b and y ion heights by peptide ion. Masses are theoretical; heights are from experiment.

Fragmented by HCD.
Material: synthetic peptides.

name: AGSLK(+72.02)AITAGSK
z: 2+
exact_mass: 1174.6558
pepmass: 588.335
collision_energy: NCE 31
ions:
  - [129.066, 398, "b2"]
  - [147.113, 647, "y1"]
  - [216.098, 415, "b3"]
  - [234.145, 185, "y2"]
  - [291.166, 261, "y3"]
  - [324.190, 38, "y7^2"]
  - [329.182, 261, "b4"]
  - [357.213, 67, "b7^2"]
  - [362.203, 276, "y4"]
  - [424.248, 289, "y8^2"]
  - [463.251, 462, "y5"]
  - [480.790, 128, "y9^2"]
  - [515.282, 350, "b11^2"]
  - [524.306, 7, "y10^2"]
  - [529.298, 143, "b5"]
  - [552.817, 10, "y11^2"]
  - [576.335, 316, "y6"]
  - [600.335, 63, "b6"]
  - [647.372, 999, "y7"]
  - [713.419, 12, "b7"]
  - [847.488, 583, "y8"]
  - [960.572, 203, "y9"]
  - [1029.557, 35, "b11"]
  - [1047.604, 33, "y10"]

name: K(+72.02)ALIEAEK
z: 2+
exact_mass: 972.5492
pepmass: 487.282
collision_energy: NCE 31
ions:
  - [147.113, 999, "y1"]
  - [272.160, 307, "b2"]
  - [276.155, 45, "y2"]
  - [314.189, 102, "b5^2"]
  - [347.193, 65, "y3"]
  - [385.245, 76, "b3"]
  - [387.224, 17, "y7^2"]
  - [476.235, 46, "y4"]
  - [589.319, 90, "y5"]
  - [702.403, 182, "y6"]
  - [773.440, 76, "y7"]
  - [827.451, 14, "b7"]

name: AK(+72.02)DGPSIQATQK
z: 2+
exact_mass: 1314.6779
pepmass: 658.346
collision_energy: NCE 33
ions:
  - [147.113, 428, "y1"]
  - [272.160, 335, "b2"]
  - [275.171, 121, "y2"]
  - [376.219, 161, "y3"]
  - [387.187, 291, "b3"]
  - [447.256, 238, "y4"]
  - [575.315, 304, "y5"]
  - [585.293, 48, "b11^2"]
  - [741.378, 74, "b7"]
  - [775.431, 67, "y7"]
  - [872.484, 350, "y8"]
  - [929.505, 653, "y9"]
  - [1044.532, 999, "y10"]

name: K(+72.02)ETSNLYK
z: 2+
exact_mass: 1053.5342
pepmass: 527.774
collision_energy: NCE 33
ions:
  - [147.113, 999, "y1"]
  - [310.176, 315, "y2"]
  - [330.166, 170, "b2"]
  - [423.260, 72, "y3"]
  - [431.214, 87, "b3"]
  - [518.246, 33, "b4"]
  - [537.303, 51, "y4"]
  - [624.335, 134, "y5"]
  - [632.289, 32, "b5"]
  - [725.383, 722, "y6"]
  - [745.373, 74, "b6"]
  - [854.425, 307, "y7"]
  - [908.436, 92, "b7"]

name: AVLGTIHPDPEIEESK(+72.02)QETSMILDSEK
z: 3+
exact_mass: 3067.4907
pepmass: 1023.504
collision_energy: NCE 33
ions:
  - [147.113, 101, "y1"]
  - [171.113, 54, "b2"]
  - [276.155, 43, "y2"]
  - [363.187, 113, "y3"]
  - [478.214, 139, "y4"]
  - [501.274, 157, "b10^2"]
  - [591.298, 106, "y5"]
  - [692.409, 104, "b7"]
  - [704.383, 90, "y6"]
  - [789.462, 122, "b8"]
  - [835.423, 84, "y7"]
  - [904.489, 109, "b9"]
  - [922.455, 110, "y8"]
  - [1023.503, 999, "y9"]
  - [1023.505, 999, "b18^2"]
  - [1130.584, 110, "b11"]
  - [1152.545, 201, "y10"]
  - [1243.668, 87, "b12"]
  - [1280.604, 136, "y11"]
  - [1372.711, 92, "b13"]
  - [1480.720, 44, "y12"]
  - [1501.753, 74, "b14"]
  - [1588.785, 65, "b15"]

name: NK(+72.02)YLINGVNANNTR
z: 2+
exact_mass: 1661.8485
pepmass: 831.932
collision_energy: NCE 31
ions:
  - [175.119, 72, "y1"]
  - [276.167, 34, "y2"]
  - [315.166, 999, "b2"]
  - [390.210, 58, "y3"]
  - [394.704, 1, "y7^2"]
  - [438.235, 2, "b7^2"]
  - [478.230, 633, "b3"]
  - [480.236, 30, "y9^2"]
  - [504.252, 70, "y4"]
  - [536.778, 4, "y10^2"]
  - [575.290, 75, "y5"]
  - [591.314, 173, "b4"]
  - [593.320, 12, "y11^2"]
  - [674.852, 4, "y12^2"]
  - [689.333, 212, "y6"]
  - [694.352, 1, "b12^2"]
  - [704.398, 30, "b5"]
  - [774.910, 1, "y13^2"]
  - [788.401, 70, "y7"]
  - [818.441, 9, "b6"]
  - [845.422, 265, "y8"]
  - [875.462, 4, "b7"]
  - [959.465, 581, "y9"]
  - [974.531, 3, "b8"]
  - [1072.549, 377, "y10"]
  - [1088.573, 2, "b9"]
  - [1185.633, 280, "y11"]
  - [1348.697, 260, "y12"]
  - [1548.813, 1, "y13"]

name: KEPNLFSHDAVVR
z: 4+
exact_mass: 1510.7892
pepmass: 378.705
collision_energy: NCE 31
ions:
  - [175.119, 999, "y1"]
  - [258.145, 51, "b2"]
  - [274.187, 96, "y2"]
  - [280.164, 72, "y5^2"]
  - [310.831, 28, "y8^3"]
  - [348.693, 475, "y6^2"]
  - [355.198, 71, "b3"]
  - [373.256, 93, "y3"]
  - [392.209, 580, "y7^2"]
  - [444.293, 100, "y4"]
  - [465.743, 439, "y8^2"]
  - [469.241, 377, "b4"]
  - [477.246, 10, "b8^2"]
  - [522.285, 172, "y9^2"]
  - [559.320, 474, "y5"]
  - [579.307, 23, "y10^2"]
  - [582.325, 180, "b5"]
  - [696.379, 53, "y6"]
  - [783.411, 12, "y7"]

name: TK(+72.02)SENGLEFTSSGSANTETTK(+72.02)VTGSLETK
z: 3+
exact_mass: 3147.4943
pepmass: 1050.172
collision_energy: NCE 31
ions:
  - [147.113, 117, "y1"]
  - [248.160, 334, "y2"]
  - [302.171, 375, "b2"]
  - [345.159, 37, "b6^2"]
  - [368.198, 11, "y7^2"]
  - [377.203, 205, "y3"]
  - [389.203, 178, "b3"]
  - [401.701, 43, "b7^2"]
  - [466.222, 64, "b8^2"]
  - [490.287, 156, "y4"]
  - [518.246, 109, "b4"]
  - [539.756, 171, "b9^2"]
  - [568.314, 27, "y10^2"]
  - [577.319, 205, "y5"]
  - [590.280, 57, "b10^2"]
  - [632.289, 78, "b5"]
  - [634.341, 793, "y6"]
  - [677.312, 73, "b12^2"]
  - [689.310, 174, "b6"]
  - [705.823, 56, "b13^2"]
  - [735.388, 999, "y7"]
  - [749.339, 46, "b14^2"]
  - [790.904, 20, "y14^2"]
  - [802.394, 84, "b7"]
  - [834.457, 523, "y8"]
  - [931.437, 236, "b8"]
  - [985.482, 82, "y19^2"]
  - [1034.573, 410, "y9"]
  - [1078.505, 44, "b9"]
  - [1109.540, 58, "y21^2"]
  - [1135.620, 132, "y10"]
  - [1179.553, 44, "b10"]
  - [1207.564, 72, "b22^2"]
  - [1236.668, 324, "y11"]
  - [1258.088, 20, "b23^2"]
  - [1266.585, 19, "b11"]
  - [1353.617, 38, "b12"]
  - [1365.711, 167, "y12"]
  - [1410.638, 32, "b13"]
  - [1424.172, 49, "y27^2"]
  - [1451.178, 28, "b27^2"]
  - [1497.670, 26, "b14"]
  - [1568.708, 17, "b15"]
  - [1580.801, 132, "y14"]
  - [1651.839, 24, "y15"]
  - [1795.892, 27, "y17"]

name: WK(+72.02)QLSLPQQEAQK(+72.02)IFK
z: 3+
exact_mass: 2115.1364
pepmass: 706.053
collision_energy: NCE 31
ions:
  - [147.113, 999, "y1"]
  - [294.181, 771, "y2"]
  - [358.192, 183, "b5^2"]
  - [387.203, 425, "b2"]
  - [407.265, 624, "y3"]
  - [515.261, 465, "b3"]
  - [532.293, 124, "y8^2"]
  - [591.319, 40, "b9^2"]
  - [607.381, 143, "y4"]
  - [628.345, 247, "b4"]
  - [644.848, 939, "y10^2"]
  - [691.359, 76, "b11^2"]
  - [701.390, 116, "y11^2"]
  - [715.377, 63, "b5"]
  - [735.440, 115, "y5"]
  - [806.477, 461, "y6"]
  - [828.461, 304, "b6"]
  - [911.989, 187, "b14^2"]
  - [935.520, 544, "y7"]
  - [985.523, 222, "b15^2"]
  - [1063.578, 703, "y8"]
  - [1191.637, 350, "y9"]
  - [1288.690, 228, "y10"]
  - [1310.674, 82, "b10"]
  - [1509.770, 47, "b12"]

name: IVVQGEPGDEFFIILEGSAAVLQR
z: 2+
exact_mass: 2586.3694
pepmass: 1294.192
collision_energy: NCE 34
ions:
  - [175.119, 999, "y1"]
  - [213.160, 327, "b2"]
  - [303.178, 104, "y2"]
  - [744.436, 110, "y7"]
  - [801.458, 562, "y8"]
  - [904.483, 121, "y16^2"]
  - [930.500, 257, "y9"]
  - [1043.584, 555, "y10"]
  - [1156.668, 443, "y11"]
  - [1269.753, 276, "y12"]
  - [1416.821, 139, "y13"]
  - [1563.889, 263, "y14"]
  - [1930.980, 205, "b18"]
  - [1962.033, 458, "y18"]

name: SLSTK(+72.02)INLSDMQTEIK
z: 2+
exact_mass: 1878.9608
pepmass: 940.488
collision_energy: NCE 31
ions:
  - [147.113, 328, "y1"]
  - [201.123, 440, "b2"]
  - [260.197, 206, "y2"]
  - [288.155, 228, "b3"]
  - [389.203, 373, "b4"]
  - [476.226, 36, "y8^2"]
  - [490.287, 366, "y4"]
  - [566.298, 33, "b10^2"]
  - [589.319, 223, "b5"]
  - [618.346, 116, "y5"]
  - [646.332, 7, "y11^2"]
  - [702.403, 94, "b6"]
  - [746.372, 3, "b13^2"]
  - [749.386, 303, "y6"]
  - [796.914, 27, "y13^2"]
  - [816.446, 6, "b7"]
  - [840.430, 16, "y14^2"]
  - [864.413, 331, "y7"]
  - [867.435, 16, "b15^2"]
  - [929.530, 87, "b8"]
  - [951.445, 819, "y8"]
  - [1064.529, 220, "y9"]
  - [1131.589, 26, "b10"]
  - [1178.572, 999, "y10"]
  - [1291.656, 700, "y11"]
  - [1491.772, 110, "y12"]
  - [1592.820, 14, "y13"]
  - [1679.852, 36, "y14"]

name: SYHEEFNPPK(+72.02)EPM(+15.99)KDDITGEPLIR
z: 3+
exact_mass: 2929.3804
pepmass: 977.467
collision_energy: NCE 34
ions:
  - [175.119, 684, "y1"]
  - [288.203, 86, "y2"]
  - [388.162, 993, "b3"]
  - [498.340, 973, "y4"]
  - [517.204, 679, "b4"]
  - [627.382, 100, "y5"]
  - [628.846, 138, "y11^2"]
  - [646.247, 519, "b5"]
  - [684.404, 305, "y6"]
  - [750.890, 495, "y13^2"]
  - [785.452, 526, "y7"]
  - [793.315, 325, "b6"]
  - [898.536, 465, "y8"]
  - [907.358, 999, "b7"]
  - [915.469, 122, "y15^2"]
  - [963.996, 193, "y16^2"]
  - [1004.411, 124, "b8"]
  - [1012.522, 972, "y17^2"]
  - [1128.589, 708, "y10"]
  - [1256.684, 280, "y11"]
  - [1301.580, 141, "b10"]
  - [1430.622, 154, "b11"]
  - [1500.773, 319, "y13"]

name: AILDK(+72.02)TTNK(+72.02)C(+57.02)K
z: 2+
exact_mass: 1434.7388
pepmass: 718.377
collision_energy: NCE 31
ions:
  - [147.113, 999, "y1"]
  - [185.128, 956, "b2"]
  - [298.213, 12, "b3"]
  - [307.143, 33, "y2"]
  - [361.679, 16, "y5^2"]
  - [413.239, 90, "b4"]
  - [722.350, 9, "y5"]
  - [1023.514, 11, "y7"]
  - [1129.610, 23, "b9"]

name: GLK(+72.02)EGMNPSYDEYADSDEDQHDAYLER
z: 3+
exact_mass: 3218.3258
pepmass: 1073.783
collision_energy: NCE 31
ions:
  - [171.113, 86, "b2"]
  - [175.119, 168, "y1"]
  - [209.126, 18, "y3^2"]
  - [304.162, 81, "y2"]
  - [326.177, 11, "y5^2"]
  - [371.229, 624, "b3"]
  - [417.246, 131, "y3"]
  - [452.220, 37, "y7^2"]
  - [500.271, 110, "b4"]
  - [557.293, 63, "b5"]
  - [573.762, 10, "y9^2"]
  - [580.309, 102, "y4"]
  - [638.284, 52, "y10^2"]
  - [651.346, 259, "y5"]
  - [688.333, 71, "b6"]
  - [695.797, 16, "y11^2"]
  - [739.313, 79, "y12^2"]
  - [766.373, 131, "y6"]
  - [796.827, 16, "y13^2"]
  - [802.376, 72, "b7"]
  - [832.345, 50, "y14^2"]
  - [899.429, 37, "b8"]
  - [903.432, 81, "y7"]
  - [913.877, 56, "y15^2"]
  - [915.380, 13, "b16^2"]
  - [978.398, 57, "y16^2"]
  - [1031.490, 153, "y8"]
  - [1035.912, 149, "y17^2"]
  - [1037.415, 56, "b18^2"]
  - [1117.443, 150, "y18^2"]
  - [1146.517, 67, "y9"]
  - [1160.959, 43, "y19^2"]
  - [1209.486, 999, "y20^2"]
  - [1264.551, 6, "b11"]
  - [1266.507, 240, "y21^2"]
  - [1275.560, 40, "y10"]
  - [1332.027, 113, "y22^2"]
  - [1360.538, 269, "y23^2"]
  - [1390.587, 75, "y11"]
  - [1393.594, 3, "b12"]
  - [1425.059, 106, "y24^2"]
  - [1477.619, 93, "y12"]
  - [1525.117, 5, "y25^2"]
  - [1592.646, 97, "y13"]
  - [1663.683, 24, "y14"]
  - [1826.746, 74, "y15"]
  - [1955.789, 5, "y16"]